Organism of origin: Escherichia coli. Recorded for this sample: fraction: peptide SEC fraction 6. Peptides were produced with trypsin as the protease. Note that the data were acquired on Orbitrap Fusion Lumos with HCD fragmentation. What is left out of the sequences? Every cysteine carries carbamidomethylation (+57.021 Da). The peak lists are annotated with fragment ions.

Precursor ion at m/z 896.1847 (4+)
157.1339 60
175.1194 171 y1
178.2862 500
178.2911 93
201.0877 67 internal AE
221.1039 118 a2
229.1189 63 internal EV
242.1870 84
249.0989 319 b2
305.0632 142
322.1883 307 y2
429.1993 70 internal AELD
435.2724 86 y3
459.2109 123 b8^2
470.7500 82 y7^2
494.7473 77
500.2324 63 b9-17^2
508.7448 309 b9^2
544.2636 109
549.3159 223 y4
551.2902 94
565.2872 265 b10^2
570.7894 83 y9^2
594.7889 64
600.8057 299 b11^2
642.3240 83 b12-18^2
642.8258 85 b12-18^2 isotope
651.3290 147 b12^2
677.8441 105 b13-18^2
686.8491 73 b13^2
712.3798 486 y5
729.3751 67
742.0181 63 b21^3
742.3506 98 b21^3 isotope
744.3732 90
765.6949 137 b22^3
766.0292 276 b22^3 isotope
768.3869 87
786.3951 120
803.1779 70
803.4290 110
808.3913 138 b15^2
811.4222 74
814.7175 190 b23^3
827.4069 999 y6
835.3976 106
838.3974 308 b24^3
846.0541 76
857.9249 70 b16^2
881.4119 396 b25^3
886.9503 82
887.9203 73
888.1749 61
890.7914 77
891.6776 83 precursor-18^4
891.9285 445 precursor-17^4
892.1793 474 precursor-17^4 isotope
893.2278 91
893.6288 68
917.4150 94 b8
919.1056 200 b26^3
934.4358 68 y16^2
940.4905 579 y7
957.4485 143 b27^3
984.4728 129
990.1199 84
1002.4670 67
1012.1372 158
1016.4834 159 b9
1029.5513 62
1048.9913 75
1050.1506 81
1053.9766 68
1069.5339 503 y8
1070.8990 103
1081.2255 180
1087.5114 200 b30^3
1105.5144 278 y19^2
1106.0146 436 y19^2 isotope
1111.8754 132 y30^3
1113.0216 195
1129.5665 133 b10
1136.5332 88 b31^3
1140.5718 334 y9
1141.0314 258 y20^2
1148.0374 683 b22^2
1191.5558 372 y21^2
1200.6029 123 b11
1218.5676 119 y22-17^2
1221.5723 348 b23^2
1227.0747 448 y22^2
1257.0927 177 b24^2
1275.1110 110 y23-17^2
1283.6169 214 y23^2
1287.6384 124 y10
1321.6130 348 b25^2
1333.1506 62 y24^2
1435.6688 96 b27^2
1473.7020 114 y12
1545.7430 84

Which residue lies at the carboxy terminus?
Residue: arginine (R).

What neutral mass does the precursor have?
The neutral mass is 3580.710 Da, from (m/z − 1.00728) × 4.

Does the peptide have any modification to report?
Modified: yes (cyclisation to pyroglutamate on the N-terminus).

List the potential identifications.
[Gln->pyro-Glu]-QHPDKAQEVLATANEVADHADAFAELDYNIFR (99%)